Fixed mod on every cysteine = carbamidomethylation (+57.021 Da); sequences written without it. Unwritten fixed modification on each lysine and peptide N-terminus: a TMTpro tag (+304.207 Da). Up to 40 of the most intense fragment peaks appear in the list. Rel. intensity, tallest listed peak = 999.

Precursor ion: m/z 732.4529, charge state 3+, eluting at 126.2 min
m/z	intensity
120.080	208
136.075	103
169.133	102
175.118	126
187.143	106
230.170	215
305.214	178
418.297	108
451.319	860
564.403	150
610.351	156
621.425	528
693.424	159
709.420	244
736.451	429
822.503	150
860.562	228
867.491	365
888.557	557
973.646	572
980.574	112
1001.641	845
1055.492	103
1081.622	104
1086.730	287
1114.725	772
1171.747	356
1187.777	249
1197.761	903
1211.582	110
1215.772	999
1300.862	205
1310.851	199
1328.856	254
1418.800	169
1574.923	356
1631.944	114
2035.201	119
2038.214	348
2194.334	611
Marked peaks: 451.319: y1 +K, 564.403: y2 +L, 621.425: y3 +G, 736.451: y4 +D, 867.491: y5 +M, 980.574: y6 +L, 1081.622: y7 +T, 888.557: b5, 1001.641: b6 +L, 1114.725: b7 +L, 1215.772: b8 +T, 1328.856: b9 +L, 1574.923: b11 +MD, 1631.944: b12 +G, 709.420: y10-H2O(2+), 1197.761: b8-H2O, 1310.851: b9-H2O, 860.562: a5, 973.646: a6, 1086.730: a7, 1187.777: a8, 1300.862: a9, 305.214: intact tag
Peptide matches:
1) RIVSQLLTLMDGLK (prob. 99%)
Modified residues: only the fixed ones
Elemental formula: C86[13C]14H177N21[15N]4O26S
Error: +0.0 ppm
Backbone bonds with an ion: 9 of 13
Taxon: Mus musculus
Residues whose order the peaks leave open: R1-Q5

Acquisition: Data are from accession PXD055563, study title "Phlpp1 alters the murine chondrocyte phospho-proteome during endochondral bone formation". Species of origin: Mus musculus. Experimental condition: material: chondrocytes; extract: total protein (unenriched); fraction: 09. Digestion protease: trypsin. Run on Orbitrap Fusion Lumos.